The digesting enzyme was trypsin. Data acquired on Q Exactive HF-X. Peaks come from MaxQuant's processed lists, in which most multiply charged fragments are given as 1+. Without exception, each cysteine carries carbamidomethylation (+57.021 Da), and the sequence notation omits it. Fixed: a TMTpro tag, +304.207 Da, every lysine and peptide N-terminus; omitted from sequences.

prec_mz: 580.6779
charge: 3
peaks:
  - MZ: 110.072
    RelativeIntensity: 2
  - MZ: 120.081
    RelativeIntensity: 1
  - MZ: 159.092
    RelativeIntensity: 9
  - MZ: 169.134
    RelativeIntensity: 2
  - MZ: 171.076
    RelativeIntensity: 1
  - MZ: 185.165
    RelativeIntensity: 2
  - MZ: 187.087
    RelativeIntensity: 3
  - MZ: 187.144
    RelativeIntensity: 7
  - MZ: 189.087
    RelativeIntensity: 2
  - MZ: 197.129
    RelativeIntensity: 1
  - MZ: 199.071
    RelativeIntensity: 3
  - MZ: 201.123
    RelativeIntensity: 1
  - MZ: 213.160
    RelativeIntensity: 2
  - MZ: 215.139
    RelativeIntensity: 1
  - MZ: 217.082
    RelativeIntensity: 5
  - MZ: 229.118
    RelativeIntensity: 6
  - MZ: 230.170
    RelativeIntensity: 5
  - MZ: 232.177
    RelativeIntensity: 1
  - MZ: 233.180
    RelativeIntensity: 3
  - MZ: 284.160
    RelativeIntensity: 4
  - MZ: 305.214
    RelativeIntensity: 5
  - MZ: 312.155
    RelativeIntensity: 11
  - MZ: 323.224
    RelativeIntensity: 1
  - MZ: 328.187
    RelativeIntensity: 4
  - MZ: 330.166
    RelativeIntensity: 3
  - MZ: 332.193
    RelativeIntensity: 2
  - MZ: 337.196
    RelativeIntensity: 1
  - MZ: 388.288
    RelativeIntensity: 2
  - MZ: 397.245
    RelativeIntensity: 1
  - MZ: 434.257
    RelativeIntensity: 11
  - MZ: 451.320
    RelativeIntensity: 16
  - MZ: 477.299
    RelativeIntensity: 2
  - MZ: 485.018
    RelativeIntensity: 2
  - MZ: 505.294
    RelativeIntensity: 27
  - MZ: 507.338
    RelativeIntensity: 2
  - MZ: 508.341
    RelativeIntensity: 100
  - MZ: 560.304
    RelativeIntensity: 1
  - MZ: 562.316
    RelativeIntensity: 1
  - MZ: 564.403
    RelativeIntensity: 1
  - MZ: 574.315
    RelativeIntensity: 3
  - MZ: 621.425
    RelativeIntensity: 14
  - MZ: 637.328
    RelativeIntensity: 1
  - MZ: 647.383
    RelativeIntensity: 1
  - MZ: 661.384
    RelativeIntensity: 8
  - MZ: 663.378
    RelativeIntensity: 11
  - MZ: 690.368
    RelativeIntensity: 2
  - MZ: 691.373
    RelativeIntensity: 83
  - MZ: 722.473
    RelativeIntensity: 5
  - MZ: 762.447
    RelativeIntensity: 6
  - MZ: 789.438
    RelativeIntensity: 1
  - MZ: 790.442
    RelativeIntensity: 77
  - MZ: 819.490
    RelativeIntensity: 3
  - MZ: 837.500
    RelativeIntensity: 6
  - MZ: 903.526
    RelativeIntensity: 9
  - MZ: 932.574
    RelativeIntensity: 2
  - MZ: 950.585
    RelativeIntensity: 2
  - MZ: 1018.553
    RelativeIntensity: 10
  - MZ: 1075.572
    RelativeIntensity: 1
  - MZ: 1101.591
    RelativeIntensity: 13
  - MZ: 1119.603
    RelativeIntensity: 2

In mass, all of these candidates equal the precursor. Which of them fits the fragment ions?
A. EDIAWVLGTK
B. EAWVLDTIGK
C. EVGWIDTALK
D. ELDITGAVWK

B fits best. Count the b and y ions that match: 4 for A, 13 for B, 3 for C and 2 for D.

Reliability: 0.99
Identified fragments: 451.32 = y1, 508.34 = y2, 621.43 = y3, 722.47 = y4, 837.50 = y5, 950.59 = y6, 434.26 = b1, 505.29 = b2, 691.37 = b3, 790.44 = b4, 903.53 = b5, 1018.55 = b6, 1119.60 = b7, 819.49 = y5-H2O, 932.57 = y6-H2O, 1101.59 = b7-H2O, 477.30 = a2, 663.38 = a3, 762.45 = a4, 185.17 = VL-CO internal, 187.14 = TI-CO internal, 189.09 = DT-CO internal, 197.13 = TI-H2O internal, 199.07 = DT-H2O internal, 201.12 = LD-CO internal, 213.16 = VL internal, 215.14 = TI internal, 217.08 = DT internal, 229.12 = LD internal, 312.16 = LDT-H2O internal, 328.19 = VLD internal, 330.17 = LDT internal, 159.09 = immonium W, 305.21 = tag ion